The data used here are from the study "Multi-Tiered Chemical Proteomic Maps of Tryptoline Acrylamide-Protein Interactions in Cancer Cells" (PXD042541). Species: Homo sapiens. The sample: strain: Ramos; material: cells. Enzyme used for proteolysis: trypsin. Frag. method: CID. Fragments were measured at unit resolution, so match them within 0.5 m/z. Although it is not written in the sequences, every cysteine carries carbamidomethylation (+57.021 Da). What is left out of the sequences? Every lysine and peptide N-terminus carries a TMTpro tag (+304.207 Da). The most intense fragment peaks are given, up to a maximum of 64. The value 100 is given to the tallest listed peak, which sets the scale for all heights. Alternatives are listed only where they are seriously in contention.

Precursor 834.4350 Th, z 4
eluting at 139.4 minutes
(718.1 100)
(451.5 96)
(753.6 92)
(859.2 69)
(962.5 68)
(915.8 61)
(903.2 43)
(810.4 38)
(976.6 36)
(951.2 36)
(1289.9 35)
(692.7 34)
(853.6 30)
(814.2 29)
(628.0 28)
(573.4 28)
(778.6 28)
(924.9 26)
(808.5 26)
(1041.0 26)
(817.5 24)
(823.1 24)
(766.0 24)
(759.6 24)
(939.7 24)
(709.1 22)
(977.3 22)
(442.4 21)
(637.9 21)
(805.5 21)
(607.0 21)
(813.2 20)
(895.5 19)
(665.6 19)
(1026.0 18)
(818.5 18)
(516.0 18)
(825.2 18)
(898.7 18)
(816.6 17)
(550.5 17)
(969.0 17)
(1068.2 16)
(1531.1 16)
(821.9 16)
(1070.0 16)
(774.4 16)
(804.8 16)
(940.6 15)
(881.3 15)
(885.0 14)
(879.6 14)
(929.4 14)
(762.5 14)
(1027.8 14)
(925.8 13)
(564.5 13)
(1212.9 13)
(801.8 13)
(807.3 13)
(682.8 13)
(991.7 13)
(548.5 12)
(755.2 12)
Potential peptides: {"TEFSEENLEFWLACEDFKK": "75%", "TEFSEENIEFWIACEDFKK": "25%"}
Precursor neutral mass: 3333.711 Da
Ion assignments, taking the likeliest candidate:
ion	m/z
y2^2	442.4
y1	451.5
y3^2	516.0
y4^2	573.4
y5^2	637.9
b9^2	692.7
y6^2	718.1
y7^2	753.6
b10^2	766.0
y8^2	810.4
y14^3	813.2
b11^2	859.2
y9^2	903.2
b12^2	915.8
b13^2	951.2
y10^2	976.6
y11^2	1041.0